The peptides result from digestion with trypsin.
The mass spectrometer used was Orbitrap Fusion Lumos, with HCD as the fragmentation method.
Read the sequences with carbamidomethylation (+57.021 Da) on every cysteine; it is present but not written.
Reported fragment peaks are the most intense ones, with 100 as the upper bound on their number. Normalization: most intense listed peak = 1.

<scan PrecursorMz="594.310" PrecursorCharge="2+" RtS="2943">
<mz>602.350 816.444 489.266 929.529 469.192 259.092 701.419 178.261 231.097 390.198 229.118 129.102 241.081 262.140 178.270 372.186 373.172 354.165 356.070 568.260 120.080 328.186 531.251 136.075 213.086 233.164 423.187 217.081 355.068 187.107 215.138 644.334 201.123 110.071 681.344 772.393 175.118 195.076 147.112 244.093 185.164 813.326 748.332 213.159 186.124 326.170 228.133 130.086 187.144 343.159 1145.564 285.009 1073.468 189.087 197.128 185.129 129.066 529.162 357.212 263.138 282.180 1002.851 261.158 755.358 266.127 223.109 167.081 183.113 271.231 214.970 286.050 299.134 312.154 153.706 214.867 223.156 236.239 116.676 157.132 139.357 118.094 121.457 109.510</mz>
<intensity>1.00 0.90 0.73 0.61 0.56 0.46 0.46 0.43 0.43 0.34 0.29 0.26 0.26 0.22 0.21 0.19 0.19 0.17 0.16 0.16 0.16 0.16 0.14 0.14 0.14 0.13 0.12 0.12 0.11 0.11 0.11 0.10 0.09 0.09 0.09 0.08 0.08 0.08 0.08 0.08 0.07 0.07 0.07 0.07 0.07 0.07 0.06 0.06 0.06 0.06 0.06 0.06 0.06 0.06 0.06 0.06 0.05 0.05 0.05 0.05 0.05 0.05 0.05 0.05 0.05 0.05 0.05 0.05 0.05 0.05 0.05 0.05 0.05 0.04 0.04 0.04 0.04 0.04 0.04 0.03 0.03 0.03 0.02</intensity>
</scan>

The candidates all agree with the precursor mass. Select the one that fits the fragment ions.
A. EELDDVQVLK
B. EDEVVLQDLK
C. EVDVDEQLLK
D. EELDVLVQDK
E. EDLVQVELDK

D, that is, EELDVLVQDK.

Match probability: 99%
Annotated peaks: y(1)-H2O (129.102) | y(1)-NH3 (130.086) | y(1) (147.112) | VL-CO internal (185.164) | LD-CO internal (201.123) | VL internal (213.159) | VQ internal (228.133) | LD internal (229.118) | a(2) (231.097) | b(2)-H2O (241.081) | QD internal (244.093) | b(2) (259.092) | y(2) (262.140) | LDV internal (328.186) | VQD internal (343.159) | b(3)-H2O (354.165) | y(3)-H2O (372.186) | y(3)-NH3 (373.172) | y(3) (390.198) | b(4)-H2O (469.192) | y(4) (489.266) | b(5)-H2O (568.260) | y(5) (602.350) | b(6)-H2O (681.344) | y(6) (701.419) | y(7) (816.444) | y(8) (929.529)